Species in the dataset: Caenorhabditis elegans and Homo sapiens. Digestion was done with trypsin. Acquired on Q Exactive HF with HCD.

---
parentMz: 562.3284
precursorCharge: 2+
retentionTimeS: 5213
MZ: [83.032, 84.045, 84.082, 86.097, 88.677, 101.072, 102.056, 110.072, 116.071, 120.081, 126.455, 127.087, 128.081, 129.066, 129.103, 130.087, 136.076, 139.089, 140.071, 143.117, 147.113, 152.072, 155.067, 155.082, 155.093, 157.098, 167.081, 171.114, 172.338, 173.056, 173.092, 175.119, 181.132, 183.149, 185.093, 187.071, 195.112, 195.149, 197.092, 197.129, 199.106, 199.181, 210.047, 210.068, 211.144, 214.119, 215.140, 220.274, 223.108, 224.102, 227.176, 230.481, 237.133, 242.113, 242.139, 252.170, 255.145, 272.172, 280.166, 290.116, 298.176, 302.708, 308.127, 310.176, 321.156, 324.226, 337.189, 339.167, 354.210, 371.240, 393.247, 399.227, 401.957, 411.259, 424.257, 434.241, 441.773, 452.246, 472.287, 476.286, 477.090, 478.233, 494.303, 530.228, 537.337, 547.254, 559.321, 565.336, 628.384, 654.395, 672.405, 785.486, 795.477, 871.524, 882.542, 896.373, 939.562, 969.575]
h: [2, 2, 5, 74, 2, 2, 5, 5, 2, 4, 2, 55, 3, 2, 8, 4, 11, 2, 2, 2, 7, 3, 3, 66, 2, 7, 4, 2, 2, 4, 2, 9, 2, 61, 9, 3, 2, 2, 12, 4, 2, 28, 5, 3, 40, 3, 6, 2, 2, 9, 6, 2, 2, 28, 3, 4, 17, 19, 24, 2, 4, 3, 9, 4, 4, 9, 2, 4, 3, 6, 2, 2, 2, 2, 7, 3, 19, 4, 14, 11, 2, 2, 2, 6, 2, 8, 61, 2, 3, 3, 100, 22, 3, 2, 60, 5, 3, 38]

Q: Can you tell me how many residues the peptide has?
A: 11 amino acid residues.

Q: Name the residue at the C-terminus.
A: That is arginine (R).

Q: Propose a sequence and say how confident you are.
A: GPSPILSTVPR (high)

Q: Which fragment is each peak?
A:
175.12 y1
272.17 y2
371.24 y3
472.29 y4
559.32 y5
280.17 y5^2+
672.41 y6
785.49 y7
393.25 y7^2+
882.54 y8
441.77 y8^2+
969.58 y9
155.08 b2
242.11 b3
339.17 b4
452.25 b5
565.34 b6
255.15 y2-NH3
354.21 y3-NH3
654.40 y6-H2O
476.29 y9-H2O^2+
224.10 b3-H2O
321.16 b4-H2O
434.24 b5-H2O
127.09 a2
214.12 a3
424.26 a5
537.34 a6
157.10 internal PS-CO
167.08 internal PS-H2O
183.15 internal PI-CO
185.09 internal PS
197.13 internal VP
199.18 internal IL-CO
211.14 internal PI
227.18 internal IL
298.18 internal SPI
324.23 internal PIL
411.26 internal SPIL
86.10 immonium L/I